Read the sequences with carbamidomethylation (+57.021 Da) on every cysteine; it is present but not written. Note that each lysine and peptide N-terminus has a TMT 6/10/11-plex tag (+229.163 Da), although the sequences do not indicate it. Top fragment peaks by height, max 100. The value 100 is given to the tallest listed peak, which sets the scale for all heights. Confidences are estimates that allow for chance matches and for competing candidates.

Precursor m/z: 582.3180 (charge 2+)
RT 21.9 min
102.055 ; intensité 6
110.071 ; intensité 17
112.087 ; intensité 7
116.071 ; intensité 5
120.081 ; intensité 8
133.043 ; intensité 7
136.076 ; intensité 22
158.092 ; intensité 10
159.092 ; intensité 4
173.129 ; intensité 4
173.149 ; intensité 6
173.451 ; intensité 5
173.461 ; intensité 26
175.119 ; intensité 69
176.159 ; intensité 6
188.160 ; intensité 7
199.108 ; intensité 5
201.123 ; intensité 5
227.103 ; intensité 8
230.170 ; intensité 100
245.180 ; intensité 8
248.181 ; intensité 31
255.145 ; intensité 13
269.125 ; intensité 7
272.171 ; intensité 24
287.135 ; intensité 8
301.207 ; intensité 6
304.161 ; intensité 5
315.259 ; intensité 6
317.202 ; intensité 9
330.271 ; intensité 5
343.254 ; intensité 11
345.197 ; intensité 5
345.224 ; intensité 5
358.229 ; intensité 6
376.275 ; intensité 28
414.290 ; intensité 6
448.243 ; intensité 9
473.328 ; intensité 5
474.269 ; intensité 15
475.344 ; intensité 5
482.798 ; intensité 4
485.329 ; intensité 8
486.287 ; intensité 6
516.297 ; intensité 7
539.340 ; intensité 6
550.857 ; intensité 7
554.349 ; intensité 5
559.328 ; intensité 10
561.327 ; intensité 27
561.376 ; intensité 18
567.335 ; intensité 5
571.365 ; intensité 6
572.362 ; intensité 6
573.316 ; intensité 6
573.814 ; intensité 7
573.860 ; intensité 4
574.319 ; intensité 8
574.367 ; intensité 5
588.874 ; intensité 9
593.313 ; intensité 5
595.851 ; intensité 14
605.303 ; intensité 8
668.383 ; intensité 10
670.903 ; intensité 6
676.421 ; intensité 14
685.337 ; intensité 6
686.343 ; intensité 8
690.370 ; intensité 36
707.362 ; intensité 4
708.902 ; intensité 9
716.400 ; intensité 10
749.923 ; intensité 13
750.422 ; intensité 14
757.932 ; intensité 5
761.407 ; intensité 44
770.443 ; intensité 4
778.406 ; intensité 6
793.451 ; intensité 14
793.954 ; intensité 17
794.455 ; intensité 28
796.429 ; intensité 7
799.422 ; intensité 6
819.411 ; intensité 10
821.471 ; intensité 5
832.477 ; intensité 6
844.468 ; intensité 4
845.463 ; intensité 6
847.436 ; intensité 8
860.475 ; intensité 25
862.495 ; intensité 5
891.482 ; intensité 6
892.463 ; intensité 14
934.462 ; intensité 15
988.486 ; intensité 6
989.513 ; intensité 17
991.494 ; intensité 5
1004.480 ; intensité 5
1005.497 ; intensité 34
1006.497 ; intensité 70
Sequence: SMLEAVER (confidence 99%)
Precursor error: -0.4 ppm
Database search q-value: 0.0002
From protein: Oxysterol-binding protein-related protein 1 (OSBPL1A, Q9BXW6)
Protein's organism: Homo sapiens
Neutral mass: 1162.621 Da
Labelled peaks: 230.17 is tag ion, 175.12 is y1, 761.41 is b5, 690.37 is b4, 561.33 is b3, 860.48 is b6, 989.51 is b7, 474.27 is y4, 158.09 is y1-NH3, 716.40 is y6, 317.20 is b1, 448.24 is b2, 287.14 is y2-NH3, 574.32 is prec-H2O^2 M+2, 847.44 is y7, 112.09 is imm(R-NH3), 573.81 is prec-H2O^2 M+1, 573.32 is prec-H2O^2, 102.06 is imm(E), 832.48 is a6, 304.16 is y2

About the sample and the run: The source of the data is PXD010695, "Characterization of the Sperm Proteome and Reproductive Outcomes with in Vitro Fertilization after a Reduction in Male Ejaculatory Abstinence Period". Organism of origin: Homo sapiens. Sample conditions: material: sperm from semen; clinical group: normal. Digestion protease: trypsin. MS instrument: Orbitrap Fusion | fragmentation: HCD.